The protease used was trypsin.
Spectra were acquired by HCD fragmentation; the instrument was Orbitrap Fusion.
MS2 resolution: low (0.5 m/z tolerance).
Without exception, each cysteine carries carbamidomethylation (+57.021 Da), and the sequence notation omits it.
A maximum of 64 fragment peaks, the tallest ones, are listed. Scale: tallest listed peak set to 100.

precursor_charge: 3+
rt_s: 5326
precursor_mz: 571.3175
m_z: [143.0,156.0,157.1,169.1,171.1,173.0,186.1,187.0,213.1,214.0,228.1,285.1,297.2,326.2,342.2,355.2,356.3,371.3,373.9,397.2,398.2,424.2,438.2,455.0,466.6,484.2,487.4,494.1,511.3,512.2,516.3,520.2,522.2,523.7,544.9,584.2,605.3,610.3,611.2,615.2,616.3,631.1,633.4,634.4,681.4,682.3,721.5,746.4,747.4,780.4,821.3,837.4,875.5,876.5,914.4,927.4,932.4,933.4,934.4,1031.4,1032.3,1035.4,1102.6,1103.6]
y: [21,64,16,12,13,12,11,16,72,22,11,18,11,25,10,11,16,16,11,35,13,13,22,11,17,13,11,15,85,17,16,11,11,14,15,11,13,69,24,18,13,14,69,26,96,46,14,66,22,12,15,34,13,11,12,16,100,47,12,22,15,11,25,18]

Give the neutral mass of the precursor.
Using (m/z − 1.00728) × 3, the mass is 1710.931 Da.

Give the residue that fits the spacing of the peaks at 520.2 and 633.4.
Gap 113.2: leucine or isoleucine (L/I), residue mass 113.1.

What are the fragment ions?
156.0 y(1) | 213.1 y(2) | 326.2 y(3) | 373.9 b(6)++ | 397.2 y(4) | 398.2 y(4) iso1 | 438.2 b(7)++ | 484.2 y(10)++ | 511.3 y(5) | 512.2 y(5) iso1 | 516.3 b(9)++ | 520.2 b(4) | 605.3 a(5) | 610.3 y(6) | 611.2 y(6) iso1 | 633.4 b(5) | 634.4 b(5) iso1 | 681.4 y(7) | 682.3 y(7) iso1 | 746.4 b(6) | 747.4 b(6) iso1 | 780.4 y(8) | 837.4 y(9) | 875.5 b(7) | 932.4 b(8) | 933.4 b(8) iso1 | 1031.4 b(9) | 1032.3 b(9) iso1 | 1102.6 b(10) | 1103.6 b(10) iso1

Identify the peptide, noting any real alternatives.
KYIDLLEGVAVNALGH
Posterior probability: 99%